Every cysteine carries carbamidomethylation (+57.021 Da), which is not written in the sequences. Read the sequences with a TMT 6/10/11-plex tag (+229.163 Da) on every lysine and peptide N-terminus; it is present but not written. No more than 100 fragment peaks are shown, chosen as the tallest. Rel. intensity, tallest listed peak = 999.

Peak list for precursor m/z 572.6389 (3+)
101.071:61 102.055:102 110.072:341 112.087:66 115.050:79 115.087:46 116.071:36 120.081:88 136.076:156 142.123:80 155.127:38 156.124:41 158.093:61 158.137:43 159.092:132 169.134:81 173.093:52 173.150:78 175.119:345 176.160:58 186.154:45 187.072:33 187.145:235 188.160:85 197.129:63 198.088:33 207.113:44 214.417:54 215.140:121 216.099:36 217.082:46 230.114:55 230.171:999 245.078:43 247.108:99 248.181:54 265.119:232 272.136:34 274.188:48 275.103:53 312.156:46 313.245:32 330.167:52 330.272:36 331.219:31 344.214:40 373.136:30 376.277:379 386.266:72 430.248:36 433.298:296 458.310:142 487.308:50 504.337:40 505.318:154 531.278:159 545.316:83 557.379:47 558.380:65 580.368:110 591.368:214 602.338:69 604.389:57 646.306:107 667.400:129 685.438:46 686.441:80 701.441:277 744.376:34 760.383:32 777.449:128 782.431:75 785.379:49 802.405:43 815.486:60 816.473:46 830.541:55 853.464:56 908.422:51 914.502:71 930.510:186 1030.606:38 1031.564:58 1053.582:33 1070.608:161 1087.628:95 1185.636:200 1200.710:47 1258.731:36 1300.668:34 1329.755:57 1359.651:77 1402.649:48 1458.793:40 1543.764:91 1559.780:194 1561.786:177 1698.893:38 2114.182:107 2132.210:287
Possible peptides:
  WDDRHWSQK (confidence 0.99)
Calculated monoisotopic mass: 1714.8945 Da | Explained intensity: 33% | Bond coverage: 8 of 8 | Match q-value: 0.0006 | Species: Homo sapiens | Neutral mass: 1714.895 Da
Fragment assignments: 230.171 = tag ion, 376.277 = y1, 110.072 = immonium H, 591.368 = y3, 1185.636 = y7, 1070.608 = y6, 531.278 = b2, 159.092 = immonium W, 777.449 = y4, 646.306 = b3, 914.502 = y5, 112.087 = immonium R-NH3, 101.071 = immonium Q, 487.308 = y2-NH3, 785.379 = b4-NH3, 802.405 = b4, 504.337 = y2, 1300.668 = y8, 1053.582 = y6-NH3

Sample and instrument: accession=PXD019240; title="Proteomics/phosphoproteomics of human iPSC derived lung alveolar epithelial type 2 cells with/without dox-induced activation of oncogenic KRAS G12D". The sample was prepared from Homo sapiens. Sample details: strain: iPSC line with NKX2-1 GFP and SFTPC tdTomato reporters; material: iPSC-derived alveolar epithelial type 2 cells; genotype: doxycycline-inducible KRAS G12D in AAVS1; extract: whole proteome; tmt mix: doxycycline vs vehicle. Protease used: trypsin. The instrument in this experiment was Q Exactive HF-X. Processing: isotope clusters collapsed and converted to charge 1; other peaks left as measured.